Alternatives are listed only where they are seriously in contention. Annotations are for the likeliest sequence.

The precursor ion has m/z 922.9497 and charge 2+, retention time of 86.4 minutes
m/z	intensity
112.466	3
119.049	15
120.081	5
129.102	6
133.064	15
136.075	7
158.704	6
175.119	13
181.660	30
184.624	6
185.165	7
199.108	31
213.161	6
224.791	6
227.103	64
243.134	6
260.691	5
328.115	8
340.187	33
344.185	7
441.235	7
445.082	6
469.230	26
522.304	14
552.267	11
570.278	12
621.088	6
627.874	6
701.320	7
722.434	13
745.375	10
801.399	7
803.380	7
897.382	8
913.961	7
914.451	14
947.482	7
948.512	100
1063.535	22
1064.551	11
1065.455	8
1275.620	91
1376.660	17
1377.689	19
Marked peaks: 175.119 = y1 +R; 522.304 = y4 +YLA; 948.512 = y8; 1063.535 = y9 +D; 1275.620 = y11 +PD; 1376.660 = y12 +T; 227.103 = b2 +PE; 340.187 = b3 +L; 469.230 = b4 +E; 570.278 = b5 +T; 897.382 = b8 +PDD; 552.267 = b5-H2O; 199.108 = a2; 441.235 = a4; 243.134 = int(EL); 328.115 = int(PDD); 136.075 = imm(Y)
Match: PELETPDDPESIYLAR
Confidence in the match: secure, 99%
Molecular formula: C81H125N19O30
Mass error: +0.5 ppm
Intensity explained: 66%
Cleavages seen: 8 of 15
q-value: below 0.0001
Neutral mass: 1843.885 Da

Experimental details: The sample was sourced from Mycobacterium tuberculosis H37Rv. Enzyme: trypsin. Spectra from Orbitrap Eclipse.